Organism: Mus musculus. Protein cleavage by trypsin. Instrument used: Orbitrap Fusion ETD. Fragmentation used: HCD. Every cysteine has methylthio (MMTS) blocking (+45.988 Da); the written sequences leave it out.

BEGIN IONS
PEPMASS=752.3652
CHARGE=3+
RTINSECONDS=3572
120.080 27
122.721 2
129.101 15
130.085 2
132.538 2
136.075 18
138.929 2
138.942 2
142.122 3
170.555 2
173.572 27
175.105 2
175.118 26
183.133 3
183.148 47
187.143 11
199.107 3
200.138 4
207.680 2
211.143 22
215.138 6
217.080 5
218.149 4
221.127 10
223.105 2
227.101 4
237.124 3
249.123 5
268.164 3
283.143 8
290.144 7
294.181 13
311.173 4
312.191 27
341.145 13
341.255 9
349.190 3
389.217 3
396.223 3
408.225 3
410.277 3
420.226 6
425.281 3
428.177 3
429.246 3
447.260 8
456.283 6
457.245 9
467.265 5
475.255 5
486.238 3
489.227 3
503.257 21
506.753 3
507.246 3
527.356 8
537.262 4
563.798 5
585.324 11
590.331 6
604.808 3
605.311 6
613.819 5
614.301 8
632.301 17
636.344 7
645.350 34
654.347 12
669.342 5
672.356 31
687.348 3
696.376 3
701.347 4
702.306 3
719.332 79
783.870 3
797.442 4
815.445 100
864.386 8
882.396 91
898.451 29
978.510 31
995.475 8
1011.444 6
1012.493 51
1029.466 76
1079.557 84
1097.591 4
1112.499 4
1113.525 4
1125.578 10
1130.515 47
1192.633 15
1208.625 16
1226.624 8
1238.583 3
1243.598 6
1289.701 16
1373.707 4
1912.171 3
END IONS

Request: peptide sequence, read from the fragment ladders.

Precursor record: m/z 752.3652 | charge 3+ | neutral mass 2254.074 Da.

The y ions, taken from the C-terminus, build up from water plus a proton (19.018):
y1 175.118: +156.100 = R
y2 290.144: +115.026 = D
y3 389.217: +99.073 = V
y4 503.257: +114.040 = N
y5 632.301: +129.044 = E
y6 719.332: +87.031 = S
y7 882.396: +163.064 = Y
y8 1029.466: +147.070 = F
y9 1130.515: +101.049 = T
y10 1243.598: +113.083 = L/I
What remains between the final y ion and the whole peptide (MH+)? 1011.48 = an unread stretch

Stepping through the b ions from the N-terminus, beginning from a proton (1.007):
b ion 341.255: +340.248 = an unread stretch
b ion 456.283: +115.028 = D
b ion 585.324: +129.041 = E
b ion 672.356: +87.032 = S
b ion 898.451: +226.095 = tentatively E + P, order unknown
b ion 1012.493: +114.042 = N
b ion 1125.578: +113.085 = L/I
b ion 1226.624: +101.046 = T
b ion 1373.707: +147.083 = F

So far the sequence reads [gap 340.248]DES[gap 226.095]NLTFYSENVDR, with masses in place of the unread parts. L is written for L/I.

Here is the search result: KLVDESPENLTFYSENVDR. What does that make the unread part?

- KLV: calculated 340.247, observed 340.248
- PE: calculated 226.095, observed 226.095
Total: 2254.075 Da calculated, 2254.074 Da from the precursor.

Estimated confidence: near certain, 99%
Ions assigned:
imm F	120.080
imm Y	136.075
y1	175.118
internal LT-CO	187.143
internal PE-CO	199.107
internal LT	215.138
internal ES	217.080
internal TF-CO	221.127
internal PE	227.101
internal TF	249.123
y2	290.144
internal PEN	341.145
b3	341.255
y3	389.217
internal SPEN	428.177
b4	456.283
y4-NH3	486.238
y4	503.257
b9++	506.753
b5	585.324
b11-H2O++	604.808
b11-NH3++	605.311
b11++	613.819
y5	632.301
b6-H2O	654.347
b6	672.356
b12++	687.348
y6-NH3	702.306
y6	719.332
y7-H2O	864.386
y7	882.396
b8	898.451
b9-NH3	995.475
y8-H2O	1011.444
b9	1012.493
y8	1029.466
a10	1097.591
y9-H2O	1112.499
b10	1125.578
y9	1130.515
b11-H2O	1208.625
b11	1226.624
y10	1243.598
b12	1373.707